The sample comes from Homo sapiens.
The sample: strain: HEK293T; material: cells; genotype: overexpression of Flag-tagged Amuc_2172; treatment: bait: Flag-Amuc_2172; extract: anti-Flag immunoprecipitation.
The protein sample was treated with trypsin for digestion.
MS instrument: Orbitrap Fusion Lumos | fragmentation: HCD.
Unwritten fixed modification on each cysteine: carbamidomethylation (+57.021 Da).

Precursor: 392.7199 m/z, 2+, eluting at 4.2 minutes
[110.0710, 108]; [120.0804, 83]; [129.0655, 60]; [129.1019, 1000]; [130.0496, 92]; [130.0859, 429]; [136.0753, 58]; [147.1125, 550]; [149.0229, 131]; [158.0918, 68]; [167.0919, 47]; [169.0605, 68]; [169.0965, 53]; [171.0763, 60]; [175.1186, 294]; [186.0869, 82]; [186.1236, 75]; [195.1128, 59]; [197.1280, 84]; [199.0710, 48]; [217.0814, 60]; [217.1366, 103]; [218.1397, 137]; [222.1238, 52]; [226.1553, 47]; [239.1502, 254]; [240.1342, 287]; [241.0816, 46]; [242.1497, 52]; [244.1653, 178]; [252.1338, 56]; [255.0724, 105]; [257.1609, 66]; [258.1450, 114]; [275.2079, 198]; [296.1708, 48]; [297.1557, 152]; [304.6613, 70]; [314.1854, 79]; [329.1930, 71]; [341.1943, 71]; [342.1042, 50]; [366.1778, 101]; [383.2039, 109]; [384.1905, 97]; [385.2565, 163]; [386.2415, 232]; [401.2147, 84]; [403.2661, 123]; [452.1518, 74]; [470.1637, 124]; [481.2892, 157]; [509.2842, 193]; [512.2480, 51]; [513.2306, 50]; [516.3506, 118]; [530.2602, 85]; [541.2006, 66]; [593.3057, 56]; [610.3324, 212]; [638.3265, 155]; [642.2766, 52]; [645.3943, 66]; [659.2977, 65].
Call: RPSPAEK (prob. 0.70)
Measured neutral mass: 783.425 Da
Peak identities:
  129.10 y1-H2O
  130.09 y1-NH3
  147.11 y1
  258.15 y2-H2O
  341.19 b3
  481.29 a5
  509.28 b5
  610.33 a6
  638.33 b6